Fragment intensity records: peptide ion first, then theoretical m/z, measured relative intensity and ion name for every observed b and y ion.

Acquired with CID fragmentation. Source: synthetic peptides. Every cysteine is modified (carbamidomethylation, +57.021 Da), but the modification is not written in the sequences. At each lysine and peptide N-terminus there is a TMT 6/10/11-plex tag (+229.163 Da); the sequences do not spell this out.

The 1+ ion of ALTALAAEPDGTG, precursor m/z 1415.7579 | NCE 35
414.291 2 b2
515.339 8 b3
586.376 21 b4
699.460 36 b5
770.497 43 b6
841.534 40 b7
970.577 100 b8
1067.630 1 b9
1182.657 20 b10
1239.678 2 b11
1340.726 7 b12

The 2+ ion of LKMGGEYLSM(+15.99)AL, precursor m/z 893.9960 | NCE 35
343.254 5 b1
350.174 3 y3
437.206 4 y4
537.823 23 b6²⁺
550.291 3 y5
619.354 51 b7²⁺
675.896 63 b8²⁺
700.512 17 b2
713.354 6 y6
719.412 100 b9²⁺
722.872 2 y11²⁺
792.930 68 b10²⁺
828.449 95 b11²⁺
831.553 14 b3
945.596 5 b5
956.439 1 y9
1074.638 20 b6
1087.480 2 y10
1237.702 17 b7
1350.786 32 b8
1437.818 9 b9
1444.738 6 y11

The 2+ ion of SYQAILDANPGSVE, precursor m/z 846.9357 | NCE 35
480.266 2 b2
488.235 65 y5
602.278 24 y6
608.324 5 b3
673.315 8 y7
679.361 8 b4
788.342 21 y8
792.445 30 b5
901.426 15 y9
905.529 38 b6
1014.510 3 y10
1020.556 9 b7
1085.547 2 y11
1091.593 38 b8
1205.636 100 b9
1359.711 2 b11
1446.743 3 b12

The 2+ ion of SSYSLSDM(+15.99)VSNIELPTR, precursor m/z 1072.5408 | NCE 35
486.303 33 y4
654.330 17 b4
767.414 17 b5
929.505 17 y8
969.473 100 b7
1175.609 50 y10
1377.668 17 y12
1658.778 17 b13
1771.862 17 b14

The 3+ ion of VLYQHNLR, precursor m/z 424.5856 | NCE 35
175.119 29 y1
201.627 3 y3²⁺
270.156 43 y4²⁺
288.203 19 y2
329.239 12 b1
334.185 2 y5²⁺
402.246 98 y3
435.755 18 b5²⁺
442.323 78 b2
472.259 9 y7²⁺
492.777 34 b6²⁺
539.305 100 y4
549.319 39 b7²⁺
605.386 54 b3
667.363 13 y5
733.445 38 b4
830.427 1 y6

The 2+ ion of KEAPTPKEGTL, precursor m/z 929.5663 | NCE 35
493.308 2 b5²⁺
587.428 38 b1
716.471 72 b2
720.463 60 b7²⁺
776.472 6 y5
784.984 85 b8²⁺
787.508 58 b3
813.495 30 b9²⁺
864.019 53 b10²⁺
873.524 100 y6
884.561 6 b4
974.572 5 y7
985.608 45 b5
1071.625 66 y8
1142.662 51 y9
1271.704 27 y10

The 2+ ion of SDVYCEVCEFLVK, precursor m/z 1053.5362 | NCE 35
317.202 1 b1
376.276 43 y1
432.229 20 b2
475.344 12 y2
512.789 3 y6²⁺
531.298 100 b3
588.428 8 y3
626.844 1 y8²⁺
694.361 10 b4
735.497 10 y4
788.391 2 y10²⁺
854.392 26 b5
864.539 5 y5
895.439 1 y12²⁺
983.434 16 b6
1024.570 17 y6
1082.503 15 b7
1123.638 11 y7
1242.533 4 b8
1252.681 48 y8
1371.576 12 b9
1412.712 9 y9
1518.644 10 b10
1575.775 62 y10
1631.728 11 b11
1674.843 9 y11
1730.797 13 b12
1789.870 1 y12

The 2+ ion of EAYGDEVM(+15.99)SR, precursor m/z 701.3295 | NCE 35
359.213 22 b1
376.666 8 y6²⁺
430.250 14 b2
508.255 14 y4
593.313 14 b3
637.297 59 y5
650.335 3 b4
752.324 3 y6
765.362 100 b5
809.346 8 y7
894.404 30 b6
972.409 14 y8
993.473 16 b7
1043.446 14 y9
1140.508 3 b8
1227.540 5 b9

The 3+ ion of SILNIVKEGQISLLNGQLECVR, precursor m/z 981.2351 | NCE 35
317.202 11 b1
402.705 5 y6²⁺
430.286 16 b2
434.218 21 y3
543.370 16 b3
563.261 11 y4
613.915 32 b7²⁺
657.413 32 b4
676.345 16 y5
678.437 63 b8²⁺
706.948 42 b9²⁺
765.409 5 y13²⁺
770.497 84 b5
804.403 16 y6
827.519 100 b11²⁺
858.441 11 y15²⁺
861.425 37 y7
869.566 26 b6
871.035 58 b12²⁺
927.577 100 b13²⁺
984.119 11 b14²⁺
1037.070 32 y16²⁺
1041.140 42 b15²⁺
1069.651 16 b16²⁺
1086.604 37 y17²⁺
1088.552 53 y9
1133.680 37 b17²⁺
1143.146 16 y18²⁺
1190.222 21 b18²⁺
1200.167 32 y19²⁺
1201.636 32 y10
1226.824 11 b7
1254.744 21 b19²⁺
1256.710 58 y20²⁺
1288.668 74 y11
1313.252 26 y21²⁺
1334.759 11 b20²⁺
1355.866 11 b8
1384.293 47 b21²⁺
1401.752 32 y12
1412.888 5 b9
1540.946 5 b10
1586.832 32 y14
1654.030 5 b11
1715.875 11 y15

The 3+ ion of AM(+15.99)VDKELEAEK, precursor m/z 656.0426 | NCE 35
376.276 50 y1
574.823 100 b6²⁺
576.355 100 y3
662.338 50 b4
695.886 100 b8²⁺
818.482 50 y5

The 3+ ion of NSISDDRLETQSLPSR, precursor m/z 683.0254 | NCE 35
344.213 1 b1
359.204 3 y3
431.245 2 b2
472.288 2 y4
509.262 5 b7²⁺
544.329 4 b3
559.320 3 y5
565.804 1 b8²⁺
593.831 36 y10²⁺
630.325 8 b9²⁺
631.361 2 b4
651.344 100 y11²⁺
744.878 2 b11²⁺
746.388 62 b5
752.374 1 y13²⁺
788.426 13 y7
844.936 11 b13²⁺
852.432 4 y15²⁺
861.415 9 b6
917.469 2 y8
936.979 5 b15²⁺
1030.553 3 y9

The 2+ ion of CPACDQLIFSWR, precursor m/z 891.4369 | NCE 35
361.198 4 y2
390.201 51 b1
448.230 10 y3
475.266 2 y7²⁺
487.254 4 b2
558.291 8 b3
595.299 15 y4
648.314 1 y10²⁺
696.840 4 y11²⁺
708.383 11 y5
718.321 14 b4
821.467 10 y6
833.348 92 b5
949.525 100 y7
961.407 19 b6
1064.552 14 y8
1074.491 24 b7
1187.575 25 b8
1224.583 9 y9
1295.620 8 y10
1334.643 11 b9
1392.673 94 y11
1421.675 6 b10
1607.755 8 b11

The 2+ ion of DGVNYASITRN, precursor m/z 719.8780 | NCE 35
331.185 1 y6²⁺
345.197 100 b1
390.210 5 y3
402.219 6 b2
469.738 4 y8²⁺
501.287 13 b3
503.294 4 y4
519.272 2 y9²⁺
547.783 5 y10²⁺
590.326 9 y5
615.330 21 b4
661.363 7 y6
778.393 7 b5
824.426 5 y7
849.430 13 b6
936.462 9 b7
938.469 12 y8
1037.537 1 y9
1049.547 5 b8
1094.559 30 y10
1150.594 3 b9

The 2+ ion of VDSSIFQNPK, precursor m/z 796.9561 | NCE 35
329.239 9 b1
376.276 38 y1
444.266 66 b2
473.328 100 y2
531.298 10 b3
531.811 3 y7²⁺
575.327 2 y8²⁺
587.371 26 y3
618.330 22 b4
632.840 6 y9²⁺
715.430 20 y4
731.414 40 b5
862.498 46 y5
878.482 27 b6
975.582 10 y6
1006.541 38 b7
1062.615 11 y7
1120.584 75 b8
1149.646 53 y8
1217.636 8 b9
1264.673 22 y9